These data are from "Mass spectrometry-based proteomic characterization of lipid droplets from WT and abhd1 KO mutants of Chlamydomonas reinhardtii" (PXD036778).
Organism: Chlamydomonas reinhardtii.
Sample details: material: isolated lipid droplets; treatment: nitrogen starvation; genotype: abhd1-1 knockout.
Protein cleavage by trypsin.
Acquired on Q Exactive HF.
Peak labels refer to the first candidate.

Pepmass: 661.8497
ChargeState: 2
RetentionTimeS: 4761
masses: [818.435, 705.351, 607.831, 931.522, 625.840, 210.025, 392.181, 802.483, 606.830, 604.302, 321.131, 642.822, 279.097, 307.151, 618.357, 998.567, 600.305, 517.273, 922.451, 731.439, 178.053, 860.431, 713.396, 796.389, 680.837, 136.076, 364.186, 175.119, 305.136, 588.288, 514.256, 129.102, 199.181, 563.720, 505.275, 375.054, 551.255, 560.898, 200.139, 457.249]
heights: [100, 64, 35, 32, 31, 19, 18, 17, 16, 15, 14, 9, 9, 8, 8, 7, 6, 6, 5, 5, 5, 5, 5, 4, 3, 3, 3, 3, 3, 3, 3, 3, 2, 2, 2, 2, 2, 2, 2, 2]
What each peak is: {"Imm-Y": 136.08, "y1": 175.12, "b2": 279.10, "a3": 364.19, "b3": 392.18, "y5": 517.27, "y6": 604.30, "b5": 618.36, "y7": 705.35, "y8": 818.44, "y9": 931.52}
Candidates:
- YDLIITSPSGTR (almost certain)
Elemental formula: C58H95N15O20 | Theoretical neutral mass: 1321.6878 Da | Precursor mass error: -2.2 ppm | Matched intensity: 54% | Bonds covered: 7 of 11 | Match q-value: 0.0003 | Protein match: GOLD domain-containing protein (CHLRE_17g731150v5, A0A2K3CQZ4) | Protein positions: 28-39 | Species: Chlamydomonas reinhardtii | Neutral mass: 1321.685 Da | Order not fixed by the main ion series: Y1-D2, P8-T11